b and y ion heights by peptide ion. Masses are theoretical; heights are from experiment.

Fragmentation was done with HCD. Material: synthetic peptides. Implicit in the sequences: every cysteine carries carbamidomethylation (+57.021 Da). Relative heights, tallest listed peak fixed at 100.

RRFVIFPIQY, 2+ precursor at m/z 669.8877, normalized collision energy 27
182.081 7 y_1
310.140 17 y_2
313.210 3 b_2
410.253 11 b_6++
458.779 17 b_7++
515.321 29 b_8++
520.277 21 y_4
579.351 100 b_9++
667.345 10 y_5
672.430 6 b_5
819.499 17 b_6
1029.636 12 b_8

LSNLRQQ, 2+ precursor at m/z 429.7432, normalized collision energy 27
147.076 64 y_1
201.123 32 b_2
275.135 5 y_2
315.166 14 b_3
356.709 18 b_6++
431.236 55 y_3
544.320 100 y_4
584.352 10 b_5
712.410 45 b_6

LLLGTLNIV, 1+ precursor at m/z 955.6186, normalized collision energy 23
458.297 4 y_4
498.329 17 b_5
611.413 22 b_6
616.366 8 y_6
725.456 39 b_7
729.451 20 y_7
838.540 100 b_8

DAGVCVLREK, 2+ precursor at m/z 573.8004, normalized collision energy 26
147.113 13 y_1
187.071 16 b_2
244.093 60 b_3
276.155 6 y_2
343.161 27 b_4
402.723 18 y_6++
432.257 18 y_3
452.258 23 y_7++
480.768 94 y_8++
503.192 7 b_5
516.287 81 y_9++
545.341 23 y_4
602.260 6 b_6
644.409 22 y_5
715.344 2 b_7
804.440 100 y_6
871.445 7 b_8
903.508 6 y_7
960.530 15 y_8
1000.488 8 b_9

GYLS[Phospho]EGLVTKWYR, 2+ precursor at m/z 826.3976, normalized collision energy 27
175.119 28 y_1
221.092 31 b_2
334.176 16 b_3
338.182 28 y_2
511.793 5 y_8++
524.262 61 y_3
576.314 18 y_9++
652.357 30 y_4
659.813 33 y_10++
716.355 10 y_11++
739.342 7 b_12++
753.404 100 y_5
797.887 4 y_12++
852.473 83 y_6
899.391 5 b_8
965.557 20 y_7
1022.578 91 y_8
1151.621 22 y_9
1318.619 14 y_10
1477.676 4 b_12

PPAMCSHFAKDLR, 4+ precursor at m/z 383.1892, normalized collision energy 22
175.119 5 y_1
202.119 2 y_3++
288.203 33 y_2
296.168 2 y_7+++
375.219 7 y_6++
376.509 3 b_10+++
378.522 1 y_9+++
391.160 7 b_7++
397.190 4 b_4
403.230 15 y_3
414.851 7 b_11+++
422.202 2 y_10+++
443.748 7 y_7++
445.881 4 y_11+++
464.694 6 b_8++
478.232 100 y_12+++
487.264 8 y_8++
500.212 7 b_9++
531.325 2 y_4
564.260 3 b_10++
567.280 9 y_9++
602.362 4 y_5
632.800 11 y_10++
668.318 12 y_11++
749.430 3 y_6
781.312 1 b_7

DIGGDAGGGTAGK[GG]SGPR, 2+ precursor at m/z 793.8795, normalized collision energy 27
175.119 1 y_1
229.118 16 b_2
272.172 6 y_2
286.140 5 b_3
329.193 14 y_3
343.161 7 b_4
416.225 23 y_4
458.188 14 b_5
529.225 18 b_6
529.771 8 y_11++
565.289 17 y_12++
586.247 8 b_7
622.803 13 y_13++
643.268 6 b_8
651.313 18 y_14++
658.363 6 y_5
679.824 100 y_15++
700.290 3 b_9
715.385 36 y_6
736.366 13 y_16++
786.422 31 y_7
801.337 4 b_10
872.374 5 b_11
887.469 18 y_8
929.396 1 b_12
944.491 30 y_9
1001.512 40 y_10
1058.534 93 y_11
1129.571 34 y_12
1171.534 7 b_13
1244.598 9 y_13
1258.566 3 b_14
1301.619 6 y_14
1315.587 2 b_15
1358.641 17 y_15

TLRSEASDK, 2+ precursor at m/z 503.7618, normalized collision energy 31
147.113 76 y_1
215.139 18 b_2
262.140 29 y_2
349.172 15 y_3
371.240 7 b_3
420.209 15 y_4
587.315 40 b_5
636.284 5 y_6
658.352 30 b_6
745.384 33 b_7
860.411 100 b_8